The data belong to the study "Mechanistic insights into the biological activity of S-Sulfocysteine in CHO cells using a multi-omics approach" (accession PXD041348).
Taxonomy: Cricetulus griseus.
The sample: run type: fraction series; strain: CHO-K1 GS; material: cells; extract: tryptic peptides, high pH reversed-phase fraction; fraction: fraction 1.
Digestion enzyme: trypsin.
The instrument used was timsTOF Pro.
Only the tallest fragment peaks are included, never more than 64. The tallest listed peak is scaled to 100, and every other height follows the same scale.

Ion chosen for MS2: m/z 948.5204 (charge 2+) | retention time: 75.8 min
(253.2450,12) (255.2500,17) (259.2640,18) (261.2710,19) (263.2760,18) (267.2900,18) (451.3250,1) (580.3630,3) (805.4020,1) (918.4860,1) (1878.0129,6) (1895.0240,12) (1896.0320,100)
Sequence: (+304.21)-DEQQINNAVEK(+304.21)
Posterior probability: 0.90
Other contenders: -
Modified residues: a TMTpro tag on the N-terminus and a TMTpro tag on K11; Formula: C68[13C]14H136N18[15N]4O28; Calculated monoisotopic mass: 1895.0246 Da; Precursor mass error: +0.9 ppm; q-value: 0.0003; Residues the ladder does not order: D1-Q4, N6-V9
Ion assignments:
(253.2450,12)(none) (255.2500,17)(none) (259.2640,18)(none) (261.2710,19)(none) (263.2760,18)(none) (267.2900,18)(none) (451.3250,1)(y1+) (580.3630,3)(y2+) (805.4020,1)(b4+) (918.4860,1)(b5+) (1878.0129,6)(none) (1895.0240,12)(none) (1896.0320,100)(precursor+)